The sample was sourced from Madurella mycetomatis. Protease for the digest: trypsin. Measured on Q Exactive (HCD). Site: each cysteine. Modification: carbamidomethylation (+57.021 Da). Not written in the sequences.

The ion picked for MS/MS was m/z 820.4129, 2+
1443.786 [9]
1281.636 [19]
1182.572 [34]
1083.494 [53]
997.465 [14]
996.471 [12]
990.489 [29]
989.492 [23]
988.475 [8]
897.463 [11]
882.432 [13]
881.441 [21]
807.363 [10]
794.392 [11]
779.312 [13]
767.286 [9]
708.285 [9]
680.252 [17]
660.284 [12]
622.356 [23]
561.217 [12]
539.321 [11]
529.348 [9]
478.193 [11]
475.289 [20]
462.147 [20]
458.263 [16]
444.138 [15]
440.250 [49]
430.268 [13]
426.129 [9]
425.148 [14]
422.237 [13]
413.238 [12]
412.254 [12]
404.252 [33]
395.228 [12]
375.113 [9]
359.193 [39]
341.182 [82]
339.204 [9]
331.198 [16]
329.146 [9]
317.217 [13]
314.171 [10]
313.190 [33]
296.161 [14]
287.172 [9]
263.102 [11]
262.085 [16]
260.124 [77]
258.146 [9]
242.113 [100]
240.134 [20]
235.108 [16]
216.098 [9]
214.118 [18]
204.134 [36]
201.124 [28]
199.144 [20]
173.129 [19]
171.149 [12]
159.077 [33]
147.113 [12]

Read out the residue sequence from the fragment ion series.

The precursor ion (m/z 820.4129, charge 2+) has a neutral mass of 1638.811 Da.

The y ladder begins at 19.018 (water plus a proton) and is read from the C-terminus:
y1 147.113: +128.095 = K
y2 204.134: +57.021 = G
y3 317.217: +113.083 = L/I
y4 404.252: +87.035 = S
y5 475.289: +71.037 = A
y6 622.356: +147.067 = F
y8 794.392: +172.036 = a mass that would fit D + G
y9 881.441: +87.049 = S
y10 996.471: +115.030 = D
y11 1083.494: +87.023 = S
y12 1182.572: +99.078 = V
y13 1281.636: +99.064 = V
Whole peptide (MH+) minus the last y ion: 358.18 = residues left unassigned

b series, read from the N-terminus, starting from a proton (1.007):
b2 159.077: +158.070 = a mass that would fit A + S, or G + T
b3 260.124: +101.047 = T
b4 359.193: +99.069 = V
b5 458.263: +99.070 = V

From these steps alone: <gap 158.070>TVVVSDS<gap 172.036>FASLGK. Mass does not tell L from I, so L stands for either.

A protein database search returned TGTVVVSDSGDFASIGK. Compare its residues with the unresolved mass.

- TG: calculated 158.069, observed 158.070
- GD: calculated 172.048, observed 172.036
The whole peptide comes to 1638.810 Da, against 1638.811 measured.

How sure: 99%
Explained peaks:
* 147.113 = y1
* 159.077 = b2
* 171.149 = int. VV-CO
* 173.129 = int. TV-CO
* 199.144 = int. VV
* 201.124 = int. TV
* 204.134 = y2
* 235.108 = int. DF-CO
* 240.134 = int. GTV-H2O
* 242.113 = b3-H2O
* 258.146 = int. GTV
* 260.124 = b3
* 263.102 = int. DF
* 317.217 = y3
* 331.198 = a4
* 341.182 = b4-H2O
* 359.193 = b4
* 375.113 = int. DSGD
* 404.252 = y4
* 430.268 = a5
* 440.250 = b5-H2O
* 458.263 = b5
* 475.289 = y5
* 539.321 = b6-H2O
* 622.356 = y6
* 794.392 = y8
* 881.441 = y9
* 996.471 = y10
* 1083.494 = y11
* 1182.572 = y12
* 1281.636 = y13